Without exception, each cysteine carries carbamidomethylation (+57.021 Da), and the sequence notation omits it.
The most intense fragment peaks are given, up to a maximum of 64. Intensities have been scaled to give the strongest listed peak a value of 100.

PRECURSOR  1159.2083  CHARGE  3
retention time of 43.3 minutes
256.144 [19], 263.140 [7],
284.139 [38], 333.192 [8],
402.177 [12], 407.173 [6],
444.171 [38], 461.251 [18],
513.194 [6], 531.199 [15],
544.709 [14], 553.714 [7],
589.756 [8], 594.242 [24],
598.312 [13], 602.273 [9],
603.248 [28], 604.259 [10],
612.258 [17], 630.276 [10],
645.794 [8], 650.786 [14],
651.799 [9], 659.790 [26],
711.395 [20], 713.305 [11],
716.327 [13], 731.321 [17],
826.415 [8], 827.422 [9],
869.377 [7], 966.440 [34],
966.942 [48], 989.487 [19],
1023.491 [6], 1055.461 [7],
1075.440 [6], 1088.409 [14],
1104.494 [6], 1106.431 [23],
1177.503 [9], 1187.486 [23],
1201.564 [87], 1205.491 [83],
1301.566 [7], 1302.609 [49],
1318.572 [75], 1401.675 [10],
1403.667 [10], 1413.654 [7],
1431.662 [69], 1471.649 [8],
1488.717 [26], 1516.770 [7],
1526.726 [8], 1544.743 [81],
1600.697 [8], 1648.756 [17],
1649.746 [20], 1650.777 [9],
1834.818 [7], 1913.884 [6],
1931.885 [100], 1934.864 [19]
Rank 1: TYHTCTTD[-18.0106]GSVLLIPWCSVTPDYDLHGAWK (confidence 20%); else TYHTCTT[-18.0106]DGSVLLIPWCSVTPDYDLHGAWK (confidence 20%); else TYHTCT[-18.0106]TDGSVLLIPWCSVTPDYDLHGAWK (confidence 15%); else TYHT[-18.0106]CTTDGSVLLIPWCSVTPDYDLHGAWK (confidence 15%); else something else (confidence 30%)
The site of the modification is ambiguous.
Neutral mass: 3474.603 Da
Fragment annotation, assuming the first:
* 333.192 = y2
* 461.251 = y4
* 598.312 = y5
* 711.395 = y6
* 826.415 = y7
* 989.487 = y8
* 1201.564 = y10
* 1302.609 = y11
* 1401.675 = y12
* 1488.717 = y13
* 1648.756 = y14
* 1834.818 = y15
* 1931.885 = y16
* 966.440 = y16++
* 402.177 = b3
* 1106.431 = b10
* 553.714 = b10++
* 1205.491 = b11
* 603.248 = b11++
* 1318.572 = b12
* 659.790 = b12++
* 1431.662 = b13
* 716.327 = b13++
* 1544.743 = b14
* 1913.884 = y16-H2O
* 1088.409 = b10-H2O
* 544.709 = b10-H2O++
* 1187.486 = b11-H2O
* 594.242 = b11-H2O++
* 650.786 = b12-H2O++
* 1413.654 = b13-H2O
* 1526.726 = b14-H2O
* 1403.667 = a13
* 256.144 = int(PW-CO)
* 284.139 = int(PW)
* 444.171 = int(PWC)
* 531.199 = int(PWCS)
* 604.259 = int(PDYDL)
* 731.321 = int(PWCSVT)
* 966.942 = y16++ iso1
* 1649.746 = y14 iso1

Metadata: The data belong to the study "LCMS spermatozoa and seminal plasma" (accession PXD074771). Sample: Equus caballus. Cleaved with trypsin. For these measurements the instrument was Q Exactive HF and fragmentation was done by HCD.